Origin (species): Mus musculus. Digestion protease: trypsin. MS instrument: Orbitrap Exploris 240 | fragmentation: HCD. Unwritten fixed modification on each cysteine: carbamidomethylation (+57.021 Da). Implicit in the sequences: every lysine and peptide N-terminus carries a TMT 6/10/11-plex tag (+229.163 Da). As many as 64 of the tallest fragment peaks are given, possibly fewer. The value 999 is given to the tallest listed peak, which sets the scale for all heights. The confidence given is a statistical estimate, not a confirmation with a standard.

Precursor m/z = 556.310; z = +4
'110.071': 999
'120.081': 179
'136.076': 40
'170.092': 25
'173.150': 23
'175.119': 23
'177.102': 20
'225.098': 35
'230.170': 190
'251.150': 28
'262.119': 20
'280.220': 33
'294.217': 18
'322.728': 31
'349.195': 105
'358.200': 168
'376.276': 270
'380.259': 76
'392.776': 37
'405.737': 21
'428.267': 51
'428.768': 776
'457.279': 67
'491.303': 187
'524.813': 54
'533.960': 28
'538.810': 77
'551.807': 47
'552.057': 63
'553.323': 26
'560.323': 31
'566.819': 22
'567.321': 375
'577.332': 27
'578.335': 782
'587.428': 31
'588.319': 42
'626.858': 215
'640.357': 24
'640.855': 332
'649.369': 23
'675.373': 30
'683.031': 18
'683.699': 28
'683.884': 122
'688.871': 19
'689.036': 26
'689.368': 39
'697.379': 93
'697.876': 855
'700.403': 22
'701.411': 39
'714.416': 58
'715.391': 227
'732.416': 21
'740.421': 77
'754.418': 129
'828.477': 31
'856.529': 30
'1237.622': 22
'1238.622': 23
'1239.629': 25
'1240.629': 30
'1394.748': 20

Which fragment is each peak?
110.071 (imm H), 697.876 (b9++), 578.335 (y3), 428.768 (b4++), 567.321 (b7++), 640.855 (b8++), 376.276 (y1), 715.391 (y4), 230.170 (cleaved tag), 491.303 (y2), 120.081 (imm F), 358.200 (y4++), 754.418 (b10++), 349.195 (y4-H2O++), 697.379 (y4-H2O), 538.810 (b6++), 457.279 (b5++), 552.057 (precursor-NH3++++), 551.807 (precursor-H2O++++), 136.076 (imm Y), 689.368 (b9-NH3++), 225.098 (int HS), 322.728 (b2++), 560.323 (y3-H2O), 587.428 (b1), 828.477 (y5), 856.529 (b4), 251.150 (int LH), 405.737 (y5-H2O++), 262.119 (int FN), 1394.748 (b9), 688.871 (b9-H2O++), 294.217 (b1++)

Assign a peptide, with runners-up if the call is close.
KGPN[Deamidated]GYGFNLHSDK
Confidence: 98%

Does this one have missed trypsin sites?
Number missed: 1, directly after K1.

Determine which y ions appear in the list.
y1, y2, y3, y4 and y5.

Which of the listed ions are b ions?
b1, b2, b4, b5, b6, b7, b8, b9 and b10.

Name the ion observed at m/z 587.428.
Ion b1 is the peak at m/z 587.428: the first residue (K), charge 1+.